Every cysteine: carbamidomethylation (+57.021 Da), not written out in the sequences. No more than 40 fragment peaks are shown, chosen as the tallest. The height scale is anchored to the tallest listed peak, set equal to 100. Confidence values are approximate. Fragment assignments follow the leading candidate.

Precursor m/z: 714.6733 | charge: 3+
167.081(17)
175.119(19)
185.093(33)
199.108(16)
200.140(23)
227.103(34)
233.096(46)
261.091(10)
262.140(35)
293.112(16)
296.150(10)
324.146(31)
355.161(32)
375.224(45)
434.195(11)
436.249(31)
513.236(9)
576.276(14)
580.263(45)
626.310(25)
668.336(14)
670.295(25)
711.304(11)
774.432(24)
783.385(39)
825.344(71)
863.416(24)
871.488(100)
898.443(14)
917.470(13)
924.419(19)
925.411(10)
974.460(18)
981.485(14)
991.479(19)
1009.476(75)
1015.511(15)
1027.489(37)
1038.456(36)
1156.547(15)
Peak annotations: y2 +DK at 262.140 | y3 +I at 375.224 | y7 at 863.416 | y8 +Q at 991.479 | b2 +HW at 324.146 | b4 +QQ at 580.263 | b5 +M at 711.304 | b7 +GG at 825.344 | b8 +V at 924.419 | b9 +N at 1038.456 | b10^2+ +I at 576.276 | y8-17 at 974.460 | b3-18 at 434.195 | a2 at 296.150
Interpretation: HWQQMGGVNIQEDMIIDK (confidence 99%)
Monoisotopic mass: 2141.0034 Da | Precursor error: -2.5 ppm | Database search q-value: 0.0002 | Observed mass: 2140.998 Da

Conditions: The sample under study is from Arabidopsis thaliana. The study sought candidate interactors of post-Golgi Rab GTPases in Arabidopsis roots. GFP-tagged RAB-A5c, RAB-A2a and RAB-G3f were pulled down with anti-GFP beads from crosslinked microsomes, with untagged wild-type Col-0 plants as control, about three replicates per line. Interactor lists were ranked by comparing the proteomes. Conditions of this sample: strain: Col-0; material: roots; treatment: naphthyl acetic acid; dose: 5 µM; time: 3 days after treatment (17 days growth); medium: 0.3x Murashige and Skoog, 1% sucrose, liquid; extract: anti-GFP co-immunoprecipitation of crosslinked microsomes. Digestion: trypsin. The data come from Q Exactive.